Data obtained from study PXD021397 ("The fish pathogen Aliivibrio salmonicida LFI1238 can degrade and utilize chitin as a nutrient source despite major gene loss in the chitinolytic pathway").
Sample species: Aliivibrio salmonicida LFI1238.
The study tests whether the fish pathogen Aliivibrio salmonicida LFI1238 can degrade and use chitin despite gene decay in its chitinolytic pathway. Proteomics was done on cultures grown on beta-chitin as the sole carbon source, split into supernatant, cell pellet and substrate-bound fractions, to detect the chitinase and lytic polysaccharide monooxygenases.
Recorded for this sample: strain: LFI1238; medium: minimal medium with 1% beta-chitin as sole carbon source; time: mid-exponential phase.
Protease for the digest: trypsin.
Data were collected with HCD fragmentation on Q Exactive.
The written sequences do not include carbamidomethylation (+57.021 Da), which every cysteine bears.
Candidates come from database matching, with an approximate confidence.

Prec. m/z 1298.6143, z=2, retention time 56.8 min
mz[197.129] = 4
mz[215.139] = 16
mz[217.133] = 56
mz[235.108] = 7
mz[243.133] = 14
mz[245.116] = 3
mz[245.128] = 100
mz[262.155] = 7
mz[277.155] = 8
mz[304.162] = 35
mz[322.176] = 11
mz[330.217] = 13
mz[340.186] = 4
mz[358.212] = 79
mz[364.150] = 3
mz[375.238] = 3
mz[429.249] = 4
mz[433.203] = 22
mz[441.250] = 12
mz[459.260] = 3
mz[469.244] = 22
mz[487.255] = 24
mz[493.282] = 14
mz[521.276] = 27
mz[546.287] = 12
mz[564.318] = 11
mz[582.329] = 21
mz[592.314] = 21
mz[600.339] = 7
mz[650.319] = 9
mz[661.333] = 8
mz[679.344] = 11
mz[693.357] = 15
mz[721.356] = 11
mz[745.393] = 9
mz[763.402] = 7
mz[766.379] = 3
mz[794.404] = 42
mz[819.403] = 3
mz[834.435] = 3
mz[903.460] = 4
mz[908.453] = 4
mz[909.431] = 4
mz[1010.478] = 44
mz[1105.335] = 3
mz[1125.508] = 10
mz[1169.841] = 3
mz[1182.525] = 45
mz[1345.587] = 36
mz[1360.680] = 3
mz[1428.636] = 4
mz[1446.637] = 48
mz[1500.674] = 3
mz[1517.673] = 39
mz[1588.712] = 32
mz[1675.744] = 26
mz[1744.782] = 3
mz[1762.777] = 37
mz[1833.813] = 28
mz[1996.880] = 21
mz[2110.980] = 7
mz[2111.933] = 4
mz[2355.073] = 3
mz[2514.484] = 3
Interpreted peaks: y2 at 304.162, y3 at 433.203, y4 at 546.287, y5 at 693.357, y6 at 794.404, y7 at 909.431, y8 at 1010.478, y9 at 1125.508, y10 at 1182.525, y11 at 1345.587, y12 at 1446.637, y13 at 1517.673, y14 at 1588.712, y15 at 1675.744, y16 at 1762.777, y17 at 1833.813, y18 at 1996.880, b2 at 243.133, b3 at 340.186, b4 at 487.255, b5 at 600.339, b6 at 763.402, b7 at 834.435, y12-H2O at 1428.636, b3-H2O at 322.176, b4-H2O at 469.244, b5-H2O at 582.329, b6-H2O at 745.393, b8-H2O at 903.460, a2 at 215.139, a4 at 459.260, int(PF-CO) at 217.133, int(YA) at 235.108, int(PF) at 245.128, int(LY) at 277.155, int(IPF) at 358.212, int(DTF) at 364.150, int(PFLY) at 521.276, int(PFLYA) at 592.314, int(PFLYAS) at 679.344
Best candidate: EIPFLYASSAATYGDTDTFIEER
Confidence: 0.99
Other contenders: n/a
Mods: none
Theoretical neutral mass: 2595.2017 Da
Precursor mass error: +4.8 ppm
Bond coverage: 20 of 22
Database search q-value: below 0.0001
From protein: ADP-L-glycero-D-manno-heptose-6-epimerase (hldD, B6EPB6)
Position in protein: 108-130
Neutral mass: 2595.214 Da
Order taken from the database: E1-I2, E22-R23